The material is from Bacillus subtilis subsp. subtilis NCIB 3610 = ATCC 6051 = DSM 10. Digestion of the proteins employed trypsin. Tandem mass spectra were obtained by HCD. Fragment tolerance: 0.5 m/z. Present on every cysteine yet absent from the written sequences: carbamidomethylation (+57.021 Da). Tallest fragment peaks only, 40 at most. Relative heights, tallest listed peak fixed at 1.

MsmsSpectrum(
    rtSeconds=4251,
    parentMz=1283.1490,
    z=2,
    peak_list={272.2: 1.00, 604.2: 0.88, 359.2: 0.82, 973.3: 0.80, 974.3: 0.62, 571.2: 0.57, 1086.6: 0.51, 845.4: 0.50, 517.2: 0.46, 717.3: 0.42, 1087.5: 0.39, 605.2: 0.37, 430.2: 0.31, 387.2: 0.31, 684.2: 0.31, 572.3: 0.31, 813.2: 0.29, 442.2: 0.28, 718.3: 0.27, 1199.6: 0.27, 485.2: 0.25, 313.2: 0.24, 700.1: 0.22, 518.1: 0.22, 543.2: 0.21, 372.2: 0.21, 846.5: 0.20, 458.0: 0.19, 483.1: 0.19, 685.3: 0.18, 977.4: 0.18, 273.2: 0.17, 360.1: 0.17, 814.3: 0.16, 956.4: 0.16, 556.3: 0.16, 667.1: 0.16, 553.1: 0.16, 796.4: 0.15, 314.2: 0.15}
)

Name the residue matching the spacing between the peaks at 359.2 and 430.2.
Gap: 71.0 | Match: alanine (A) | Residue mass: 71.0

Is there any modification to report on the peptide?
No modifications to list.

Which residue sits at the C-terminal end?
R = arginine.

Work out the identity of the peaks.
y2 at 272.2; y3 at 359.2; y4 at 430.2; y5 at 517.2; y6 at 604.2; y7 at 717.3; y8 at 845.4; y9 at 973.3; y10 at 1086.6; y11 at 1199.6; b3 at 313.2; b4 at 442.2; b5 at 571.2; b6 at 684.2; b7 at 813.2; y9-NH3 at 956.4; b5-H2O at 553.1; b7-NH3 at 796.4; a5 at 543.2; y3 isotope at 360.1; y5 isotope at 518.1; y6 isotope at 605.2; b7 isotope at 814.3; y8 isotope at 846.5; y9 isotope at 974.3; y10 isotope at 1087.5

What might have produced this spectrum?
LAQEEIEYFDQLIQQLSSASPR (prob. 0.99)

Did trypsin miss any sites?
None were missed.

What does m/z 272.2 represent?
m/z 272.2: y2, the last 2 residues (PR), charge 1+.

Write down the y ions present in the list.
y2, y3, y4, y5, y6, y7, y8, y9, y10 and y11.

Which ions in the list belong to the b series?
b3, b4, b5, b6 and b7.